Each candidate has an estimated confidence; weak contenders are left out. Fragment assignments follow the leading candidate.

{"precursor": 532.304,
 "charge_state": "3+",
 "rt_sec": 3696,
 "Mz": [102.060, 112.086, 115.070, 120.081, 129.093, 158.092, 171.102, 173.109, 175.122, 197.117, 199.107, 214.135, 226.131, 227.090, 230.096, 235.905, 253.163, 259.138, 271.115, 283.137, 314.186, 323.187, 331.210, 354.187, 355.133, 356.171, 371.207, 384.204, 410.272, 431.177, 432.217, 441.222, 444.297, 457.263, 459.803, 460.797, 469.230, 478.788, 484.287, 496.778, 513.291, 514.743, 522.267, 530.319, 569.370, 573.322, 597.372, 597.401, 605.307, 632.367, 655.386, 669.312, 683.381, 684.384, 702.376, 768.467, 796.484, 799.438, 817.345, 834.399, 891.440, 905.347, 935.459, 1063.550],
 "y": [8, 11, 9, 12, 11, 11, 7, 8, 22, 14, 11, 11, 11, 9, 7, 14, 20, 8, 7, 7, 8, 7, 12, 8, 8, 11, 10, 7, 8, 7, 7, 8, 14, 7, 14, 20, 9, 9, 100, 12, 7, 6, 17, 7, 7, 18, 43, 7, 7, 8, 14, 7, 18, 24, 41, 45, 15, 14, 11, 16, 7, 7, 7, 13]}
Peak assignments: 112.086 [imm R-NH3]; 158.092 [y1-NH3]; 175.122 [y1]; 214.135 [y4-NH3 2+]; 314.186 [y3-NH3]; 331.210 [y3]; 444.297 [y4]; 469.230 [int LPEE]; 683.381 [b7]; 684.384 [y12 2+]; 702.376 [y6]; 799.438 [y7]
Top candidate: AVGRELGLPEEIVGR
Certainty: 99%
Competing matches: none
Modified residues: none; Elemental formula: C69H119N21O22; Protein match: GMP synthase [glutamine-hydrolyzing] (guaA, Q8NSR1); Position in protein: 383-397; Precursor neutral mass: 1593.890 Da; Order not fixed by the main ion series: A1-G3, R4-G7, V13-G14

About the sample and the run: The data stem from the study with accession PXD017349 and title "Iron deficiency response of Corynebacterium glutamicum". Sampled organism(s): Corynebacterium glutamicum ATCC 13032. Conditions of this sample: strain: ATCC 13032; genotype: wild type; material: cells; medium: glucose minimal medium; time: late exponential phase; treatment: regular iron; dose: 36 µM iron. Peptides were produced with trypsin as the protease. For these measurements the instrument was TripleTOF 6600.